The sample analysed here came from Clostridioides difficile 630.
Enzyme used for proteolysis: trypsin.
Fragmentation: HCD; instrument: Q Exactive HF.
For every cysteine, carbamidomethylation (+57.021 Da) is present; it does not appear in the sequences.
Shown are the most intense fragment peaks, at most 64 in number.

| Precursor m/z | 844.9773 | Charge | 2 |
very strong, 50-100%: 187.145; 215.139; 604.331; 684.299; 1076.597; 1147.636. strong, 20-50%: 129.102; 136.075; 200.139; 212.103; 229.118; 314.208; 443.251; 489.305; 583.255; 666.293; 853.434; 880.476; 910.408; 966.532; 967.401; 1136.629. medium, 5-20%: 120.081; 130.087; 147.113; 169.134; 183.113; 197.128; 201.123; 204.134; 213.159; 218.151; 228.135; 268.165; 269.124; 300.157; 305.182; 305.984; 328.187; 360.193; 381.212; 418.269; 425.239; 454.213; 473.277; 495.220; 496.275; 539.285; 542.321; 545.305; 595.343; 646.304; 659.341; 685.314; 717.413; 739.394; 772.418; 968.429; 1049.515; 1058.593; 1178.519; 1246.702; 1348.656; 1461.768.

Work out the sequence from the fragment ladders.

The precursor m/z of 844.9773 at charge 2+ translates to a neutral mass of 1687.940 Da.

The y-ion series, read from the C-terminus, with a start of 19.018 (water plus a proton):
y1 147.113: +128.095 = K
y2 204.134: +57.021 = G
y3 305.182: +101.048 = T
y4 418.269: +113.087 = L/I
y5 489.305: +71.036 = A
y6 604.331: +115.026 = perhaps D
y7 717.413: +113.082 = L/I
y8 880.476: +163.063 = Y
y10 1076.597: +196.121 = a mass that would fit P + V
y11 1147.636: +71.039 = A
y12 1246.702: +99.066 = V
End of the y ladder to MH+: 442.25 = residues left unassigned

Take a proton (1.007) as the start and read the b series from the N-terminus:
b2 215.139: +214.132 = a mass that would fit L/I + T
b3 314.208: +99.069 = V
b4 443.251: +129.043 = E
b5 542.321: +99.070 = V

These singly charged ions give only part of the sequence: [214.132]VEVA[196.121]YL[115.026]ALTGK. L = Leu or Ile.

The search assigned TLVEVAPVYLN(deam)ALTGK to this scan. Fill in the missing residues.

TL weighs 214.132, for the gap of 214.132.
PV weighs 196.121, for the gap of 196.121.
N(deam) weighs 115.027, for the gap of 115.026.
The whole peptide comes to 1687.940 Da, against 1687.940 measured.

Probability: 99%
Peak assignments: y1-H2O at 129.10; y1-NH3 at 130.09; immonium Y at 136.08; y1 at 147.11; a2 at 187.15; b2-H2O at 197.13; VE-CO internal at 201.12; y2 at 204.13; LV internal at 213.16; b2 at 215.14; VE internal at 229.12; VAP internal at 268.17; EVA internal at 300.16; y3 at 305.18; b3 at 314.21; VEV internal at 328.19; PVY internal at 360.19; y4 at 418.27; b4-H2O at 425.24; b4 at 443.25; PVYL internal at 473.28; y5 at 489.31; b5 at 542.32; b6-H2O at 595.34; y6 at 604.33; PVYLN(deam)A internal at 659.34; y7 at 717.41; y8 at 880.48; y10-H2O at 1058.59; y10 at 1076.60; y11 at 1147.64; y12 at 1246.70